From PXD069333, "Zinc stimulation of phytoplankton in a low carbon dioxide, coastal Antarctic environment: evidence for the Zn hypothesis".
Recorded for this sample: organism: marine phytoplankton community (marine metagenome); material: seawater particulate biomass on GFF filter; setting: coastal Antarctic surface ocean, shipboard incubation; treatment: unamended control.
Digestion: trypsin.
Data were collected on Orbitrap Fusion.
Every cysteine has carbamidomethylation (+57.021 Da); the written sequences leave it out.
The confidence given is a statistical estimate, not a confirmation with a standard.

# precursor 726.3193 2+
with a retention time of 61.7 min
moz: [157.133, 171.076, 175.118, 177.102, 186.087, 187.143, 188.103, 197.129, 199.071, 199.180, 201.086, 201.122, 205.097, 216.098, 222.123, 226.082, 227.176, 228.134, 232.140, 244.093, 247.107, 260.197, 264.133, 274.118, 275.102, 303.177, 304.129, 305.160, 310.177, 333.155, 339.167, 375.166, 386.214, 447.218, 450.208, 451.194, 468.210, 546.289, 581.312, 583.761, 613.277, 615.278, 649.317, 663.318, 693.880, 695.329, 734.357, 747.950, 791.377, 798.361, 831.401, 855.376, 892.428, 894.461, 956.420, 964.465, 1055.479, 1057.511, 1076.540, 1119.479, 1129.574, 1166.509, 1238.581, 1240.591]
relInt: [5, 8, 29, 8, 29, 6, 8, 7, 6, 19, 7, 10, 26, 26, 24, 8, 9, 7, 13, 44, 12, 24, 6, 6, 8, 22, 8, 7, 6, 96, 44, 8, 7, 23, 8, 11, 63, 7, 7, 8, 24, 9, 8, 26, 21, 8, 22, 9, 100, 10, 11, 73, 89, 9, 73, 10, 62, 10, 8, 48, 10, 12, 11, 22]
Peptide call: FGQYTGANYM[Oxidation]AGR [secure]
PTMs: oxidation on M10
Precursor mass error: -4.1 ppm
Matched intensity: 51%
Bonds covered: 10 of 12
Measured neutral mass: 1450.624 Da
Ions assigned: 175.118 is y1, 177.102 is a2, 205.097 is b2, 232.140 is y2, 303.177 is y3, 305.160 is a3, 333.155 is b3, 386.214 is y4-CH4SO, 450.208 is y4, 613.277 is y5, 615.278 is y11-H2O(2+), 663.318 is y6-CH4SO, 734.357 is y7-CH4SO, 791.377 is y8-CH4SO, 798.361 is y7, 855.376 is y8, 892.428 is y9-CH4SO, 956.420 is y9, 1119.479 is y10